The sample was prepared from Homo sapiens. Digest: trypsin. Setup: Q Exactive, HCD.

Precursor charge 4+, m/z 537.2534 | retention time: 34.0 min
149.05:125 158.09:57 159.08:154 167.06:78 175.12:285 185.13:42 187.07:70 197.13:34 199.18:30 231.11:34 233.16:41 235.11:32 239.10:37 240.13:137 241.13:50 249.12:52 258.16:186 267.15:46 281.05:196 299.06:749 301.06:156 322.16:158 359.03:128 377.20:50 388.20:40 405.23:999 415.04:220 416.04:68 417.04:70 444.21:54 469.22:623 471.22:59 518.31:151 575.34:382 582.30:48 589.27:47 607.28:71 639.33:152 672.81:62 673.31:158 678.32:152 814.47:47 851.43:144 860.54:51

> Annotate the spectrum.
  158.09 y1-NH3
  159.08 a2
  175.12 y1
  187.07 b2
  235.11 y3^2
  258.16 y2-CH4SO
  322.16 y2
  405.23 y3-CH4SO
  444.21 b4
  469.22 y3
  518.31 y4-CH4SO
  575.34 y5-CH4SO
  582.30 y4
  589.27 b5-H2O
  607.28 b5
  639.33 y5
  672.81 b11^2
  678.32 b6

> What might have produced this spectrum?
DAEKYAKFFEDYGLFM(ox)R
Estimated confidence: 99%